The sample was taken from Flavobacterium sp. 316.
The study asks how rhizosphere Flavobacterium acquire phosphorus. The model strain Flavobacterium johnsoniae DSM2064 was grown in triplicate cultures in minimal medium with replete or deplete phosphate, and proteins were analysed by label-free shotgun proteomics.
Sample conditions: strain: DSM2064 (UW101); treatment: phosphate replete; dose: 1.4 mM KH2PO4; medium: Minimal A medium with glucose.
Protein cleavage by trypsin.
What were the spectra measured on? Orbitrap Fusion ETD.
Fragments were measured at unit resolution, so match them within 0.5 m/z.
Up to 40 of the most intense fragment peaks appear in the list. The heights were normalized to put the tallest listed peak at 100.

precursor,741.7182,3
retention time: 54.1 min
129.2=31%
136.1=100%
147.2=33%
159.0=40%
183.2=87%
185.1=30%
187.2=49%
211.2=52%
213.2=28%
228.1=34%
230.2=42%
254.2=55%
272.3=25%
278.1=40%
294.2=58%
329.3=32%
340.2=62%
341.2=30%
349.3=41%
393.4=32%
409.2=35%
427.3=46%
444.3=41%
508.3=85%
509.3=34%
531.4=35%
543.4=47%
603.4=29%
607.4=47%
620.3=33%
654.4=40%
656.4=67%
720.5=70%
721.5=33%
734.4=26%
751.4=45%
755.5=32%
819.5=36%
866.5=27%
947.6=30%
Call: ASIYNAMPIESVQVLVDVM(ox)K (99%)
Mods: oxidation on M19
Chemical formula: C98H163N23O31S2
Calculated monoisotopic mass: 2222.1327 Da
Cleavages seen: 12 of 19
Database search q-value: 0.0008
Measured neutral mass: 2222.133 Da
Order not shown by the fragments: A1-S2, Y4-A6, P8-V12
Interpreted peaks: 129.2 [y1-H2O] | 136.1 [imm. Y] | 147.2 [y1] | 159.0 [b2] | 254.2 [b3-H2O] | 272.3 [b3] | 294.2 [y2] | 393.4 [y3] | 508.3 [y4] | 509.3 [y4 isotope] | 603.4 [b6-NH3] | 607.4 [y5] | 620.3 [b6] | 720.5 [y6] | 721.5 [y6 isotope] | 734.4 [b7-NH3] | 751.4 [b7] | 819.5 [y7] | 947.6 [y8]